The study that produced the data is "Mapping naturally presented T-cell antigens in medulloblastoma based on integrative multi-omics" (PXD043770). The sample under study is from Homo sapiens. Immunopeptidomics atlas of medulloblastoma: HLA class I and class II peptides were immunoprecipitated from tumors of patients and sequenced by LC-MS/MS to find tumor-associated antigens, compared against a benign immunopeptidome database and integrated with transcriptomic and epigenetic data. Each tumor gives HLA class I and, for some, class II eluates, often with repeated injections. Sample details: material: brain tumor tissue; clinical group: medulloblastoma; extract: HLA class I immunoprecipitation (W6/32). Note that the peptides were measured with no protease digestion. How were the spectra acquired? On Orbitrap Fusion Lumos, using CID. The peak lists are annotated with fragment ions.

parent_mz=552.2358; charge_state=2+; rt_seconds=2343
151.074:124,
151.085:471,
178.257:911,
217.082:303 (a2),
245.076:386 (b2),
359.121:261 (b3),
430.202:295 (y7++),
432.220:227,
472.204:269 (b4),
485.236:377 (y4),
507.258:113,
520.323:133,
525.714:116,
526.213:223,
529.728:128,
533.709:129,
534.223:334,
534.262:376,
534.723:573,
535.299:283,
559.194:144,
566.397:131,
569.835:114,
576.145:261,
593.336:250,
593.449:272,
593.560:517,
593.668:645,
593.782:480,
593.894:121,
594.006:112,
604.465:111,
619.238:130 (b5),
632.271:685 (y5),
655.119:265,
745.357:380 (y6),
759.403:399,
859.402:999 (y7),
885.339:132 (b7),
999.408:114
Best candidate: DENLM(+15.99)EHSL
Estimated confidence: 0.99
Modified residues: oxidation on M5 | Elemental formula: C44H70N12O19S | Monoisotopic mass: 1102.4601 Da | Bonds covered: 5 of 8 | Protein match: Bone morphogenetic protein receptor type-2 (BMPR2, Q13873) | Residues: 682-690 | Species: Homo sapiens | Stretches of unproven order: D1-E2, E6-H7, S8-L9